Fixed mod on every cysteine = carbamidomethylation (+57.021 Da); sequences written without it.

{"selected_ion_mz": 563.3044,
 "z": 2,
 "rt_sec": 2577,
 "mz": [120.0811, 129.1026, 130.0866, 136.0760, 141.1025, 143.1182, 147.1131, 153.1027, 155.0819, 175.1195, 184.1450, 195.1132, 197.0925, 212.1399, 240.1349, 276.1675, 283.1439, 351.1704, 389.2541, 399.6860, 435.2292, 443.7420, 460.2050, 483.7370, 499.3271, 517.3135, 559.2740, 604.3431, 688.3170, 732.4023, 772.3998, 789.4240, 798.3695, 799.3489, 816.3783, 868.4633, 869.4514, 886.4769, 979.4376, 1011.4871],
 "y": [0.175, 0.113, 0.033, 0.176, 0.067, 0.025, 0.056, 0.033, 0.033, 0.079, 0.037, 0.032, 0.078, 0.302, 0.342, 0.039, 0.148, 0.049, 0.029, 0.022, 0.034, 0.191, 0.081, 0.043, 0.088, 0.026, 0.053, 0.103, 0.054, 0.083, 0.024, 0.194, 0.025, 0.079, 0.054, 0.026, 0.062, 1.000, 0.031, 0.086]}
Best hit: [Delta:H(2)C(2)]-VNPGQSQITR - 0.75; else something else - 0.25
Neutral mass: 1124.594 Da
Fragment assignments: 175.1195 -> y1, 276.1675 -> y2, 389.2541 -> y3, 517.3135 -> y4, 604.3431 -> y5, 732.4023 -> y6, 789.4240 -> y7, 886.4769 -> y8, 443.7420 -> y8++, 240.1349 -> b2, 772.3998 -> y7-NH3, 868.4633 -> y8-H2O, 869.4514 -> y8-NH3, 435.2292 -> y8-NH3++, 212.1399 -> a2, 155.0819 -> internal-PG

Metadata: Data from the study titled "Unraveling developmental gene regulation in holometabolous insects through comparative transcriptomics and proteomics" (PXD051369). In terms of species, the sample is from Bombyx mori. The protease used was trypsin. Instrument: Orbitrap Exploris 480; fragmentation: HCD.